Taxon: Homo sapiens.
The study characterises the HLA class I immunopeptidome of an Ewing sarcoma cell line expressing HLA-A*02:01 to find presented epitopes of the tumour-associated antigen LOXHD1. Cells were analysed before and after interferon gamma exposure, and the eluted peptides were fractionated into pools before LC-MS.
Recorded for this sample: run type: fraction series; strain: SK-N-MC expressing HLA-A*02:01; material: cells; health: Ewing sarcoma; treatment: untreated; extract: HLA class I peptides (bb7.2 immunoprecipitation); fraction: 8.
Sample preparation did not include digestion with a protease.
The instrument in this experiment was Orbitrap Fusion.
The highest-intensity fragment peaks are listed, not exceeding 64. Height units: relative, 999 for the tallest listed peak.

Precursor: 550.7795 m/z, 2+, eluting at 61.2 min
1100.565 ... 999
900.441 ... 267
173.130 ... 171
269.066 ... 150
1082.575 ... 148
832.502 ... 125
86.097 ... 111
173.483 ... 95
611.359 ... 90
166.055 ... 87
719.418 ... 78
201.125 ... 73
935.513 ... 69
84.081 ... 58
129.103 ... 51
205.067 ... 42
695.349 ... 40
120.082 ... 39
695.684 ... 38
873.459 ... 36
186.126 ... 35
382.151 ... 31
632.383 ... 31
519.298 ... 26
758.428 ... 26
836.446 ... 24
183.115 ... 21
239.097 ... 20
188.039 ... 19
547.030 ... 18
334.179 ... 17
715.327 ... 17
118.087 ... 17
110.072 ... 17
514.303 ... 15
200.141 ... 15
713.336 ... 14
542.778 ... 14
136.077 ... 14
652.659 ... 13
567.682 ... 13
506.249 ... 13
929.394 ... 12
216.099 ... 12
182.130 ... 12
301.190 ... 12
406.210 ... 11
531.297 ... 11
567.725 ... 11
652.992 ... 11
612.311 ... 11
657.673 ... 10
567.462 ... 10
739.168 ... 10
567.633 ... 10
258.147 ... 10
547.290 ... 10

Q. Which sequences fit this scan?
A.
  SLGKYGIICM[Oxidation] [99%]

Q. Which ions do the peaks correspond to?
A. immonium K-NH3 84.081; immonium L/I 86.097; immonium Y 136.077; y(1) 166.055; a(2) 173.130; b(2)-H2O 183.115; b(2) 201.125; y(2)-CH4SO 205.067; b(3) 258.147; y(2) 269.066; int. YGI 334.179; y(3) 382.151; int. GKYG 406.210; b(5)-H2O 531.297; y(6) 715.327; b(7) 719.418; b(8) 832.502; y(8)-CH4SO 836.446; y(8) 900.441; b(9) 935.513; p 1100.565